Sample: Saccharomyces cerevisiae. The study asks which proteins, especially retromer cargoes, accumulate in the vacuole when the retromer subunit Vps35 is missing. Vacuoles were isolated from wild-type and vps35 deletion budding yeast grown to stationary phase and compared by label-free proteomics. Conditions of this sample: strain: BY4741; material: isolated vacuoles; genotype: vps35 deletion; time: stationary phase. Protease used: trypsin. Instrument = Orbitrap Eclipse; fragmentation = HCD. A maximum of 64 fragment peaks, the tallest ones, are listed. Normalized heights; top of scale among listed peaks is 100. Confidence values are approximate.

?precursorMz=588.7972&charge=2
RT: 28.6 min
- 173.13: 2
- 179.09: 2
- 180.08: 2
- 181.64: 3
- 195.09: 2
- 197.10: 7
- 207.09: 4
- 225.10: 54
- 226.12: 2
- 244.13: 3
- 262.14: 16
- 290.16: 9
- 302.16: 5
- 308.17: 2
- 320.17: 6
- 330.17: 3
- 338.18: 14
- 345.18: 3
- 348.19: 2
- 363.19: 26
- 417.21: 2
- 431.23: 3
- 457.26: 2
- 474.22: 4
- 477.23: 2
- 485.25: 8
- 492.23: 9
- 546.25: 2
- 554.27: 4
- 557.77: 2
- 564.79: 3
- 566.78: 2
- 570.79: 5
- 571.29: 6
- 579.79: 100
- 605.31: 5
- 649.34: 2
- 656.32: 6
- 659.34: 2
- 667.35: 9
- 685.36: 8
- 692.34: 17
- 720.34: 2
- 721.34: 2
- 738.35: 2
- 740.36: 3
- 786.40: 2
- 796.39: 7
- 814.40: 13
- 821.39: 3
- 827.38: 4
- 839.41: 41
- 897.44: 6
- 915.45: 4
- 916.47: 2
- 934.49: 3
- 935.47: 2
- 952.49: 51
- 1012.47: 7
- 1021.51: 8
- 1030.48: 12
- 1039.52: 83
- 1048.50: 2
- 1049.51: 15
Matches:
1. HSIFSLETDK | secure, 99%
Elemental formula: C52H81N13O18; Calculated mass: 1175.5823 Da; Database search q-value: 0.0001; Protein match: Monoglyceride lipase (YJU3, P28321); Precursor neutral mass: 1175.580 Da; Residues whose order the peaks leave open: none
Peak labels: 579.79: precursor-H2O^2, 1039.52: y9, 225.10: b2, 952.49: y8, 839.41: y7, 363.19: y3, 692.34: y6, 262.14: y2, 338.18: b3, 814.40: b7, 1030.48: b9, 492.23: y4, 667.35: b6-H2O, 685.36: b6, 485.25: b4, 1021.51: y9-H2O, 1012.47: b9-H2O, 796.39: b7-H2O, 197.10: a2, 897.44: b8-H2O, 320.17: b3-H2O, 605.31: y5, 474.22: y4-H2O, 207.09: b2-H2O, 915.45: b8, 554.27: b5-H2O, 821.39: y7-H2O, 934.49: y8-H2O, 244.13: y2-H2O, 345.18: y3-H2O, 477.23: internal FSLE, 457.26: a4, 935.47: y8-NH3, 348.19: internal SIF